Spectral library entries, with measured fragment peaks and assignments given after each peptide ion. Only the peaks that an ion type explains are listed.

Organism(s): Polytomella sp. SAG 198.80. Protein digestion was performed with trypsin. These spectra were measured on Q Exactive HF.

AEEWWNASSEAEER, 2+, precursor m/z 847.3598
159.090 3 immonium W
175.118 7 y1
201.086 5 b2
288.119 3 SEA internal
304.162 4 y2
330.128 7 b3
504.239 4 y4
516.206 3 b4
633.274 3 y5
720.306 7 y6
807.346 27 y7
838.355 30 precursor-18^2
878.378 37 y8
992.422 80 y9
1178.509 100 y10
1347.547 24 y11-17
Probability: 99%

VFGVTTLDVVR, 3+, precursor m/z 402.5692
120.081 33 immonium F
157.110 2 y1-18
158.092 6 y1-17
175.119 28 y1
219.149 13 a2
247.144 10 b2
274.188 12 y2
304.166 25 b3
373.255 18 y3
488.283 100 y4
601.367 32 y5
Probability: 99%